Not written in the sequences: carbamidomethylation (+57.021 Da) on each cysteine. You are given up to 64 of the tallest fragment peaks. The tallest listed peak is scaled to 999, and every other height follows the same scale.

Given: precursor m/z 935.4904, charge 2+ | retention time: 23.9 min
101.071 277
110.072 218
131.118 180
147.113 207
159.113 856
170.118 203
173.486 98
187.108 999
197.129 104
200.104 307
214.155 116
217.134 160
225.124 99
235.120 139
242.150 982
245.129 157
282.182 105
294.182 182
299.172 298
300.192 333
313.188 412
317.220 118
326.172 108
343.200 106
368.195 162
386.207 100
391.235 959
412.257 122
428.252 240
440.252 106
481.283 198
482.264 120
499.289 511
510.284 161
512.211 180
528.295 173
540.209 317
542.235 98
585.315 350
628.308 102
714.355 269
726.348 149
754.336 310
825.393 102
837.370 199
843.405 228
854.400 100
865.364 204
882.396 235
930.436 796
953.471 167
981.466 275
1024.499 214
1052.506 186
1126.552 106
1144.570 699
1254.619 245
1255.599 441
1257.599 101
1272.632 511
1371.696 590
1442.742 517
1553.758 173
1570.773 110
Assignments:
  147.113 y(1) +K
  294.182 y(2) +F
  391.235 y(3) +P
  528.295 y(4) +H
  585.315 y(5) +G
  714.355 y(6) +E
  843.405 y(7) +E
  930.436 y(8) +S
  1144.570 y(9) +K(hib)
  1272.632 y(10) +Q
  1371.696 y(11) +V
  1442.742 y(12) +A
  187.108 b(2) +SV
  300.192 b(3) +I
  428.252 b(4) +Q
  499.289 b(5) +A
  510.284 y(4)-H2O
  825.393 y(7)-H2O
  1126.552 y(9)-H2O
  1254.619 y(10)-H2O
  1255.599 y(10)-NH3
  628.308 y(10)-NH3(2+)
  1553.758 y(13)-NH3
  282.182 b(3)-H2O
  481.283 b(5)-H2O
  482.264 b(5)-NH3
  159.113 a(2)
  200.104 int QA
  214.155 int IQ-CO
  217.134 int PF-CO
  235.120 int HP
  242.150 int IQ
  245.129 int PF
  299.172 int QAV
  313.188 int IQA
  343.200 int QK(hib)
  412.257 int VIQA
  101.071 Imm-Q
  110.072 Imm-H
Possible identities:
#1 SVIQAVQK(hib)SEEGHPFK	0.90
Elemental formula: C83H132N22O27; Precursor error: +1.6 ppm; Backbone bonds with an ion: 14 of 15; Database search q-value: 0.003; Source protein: Reticulon-3 (Rtn3, Q9ES97); Position in protein: 830-845; Precursor neutral mass: 1868.966 Da

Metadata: The specimen is from Mus musculus. Digested with trypsin. How were the spectra acquired? On Q Exactive Plus, using HCD.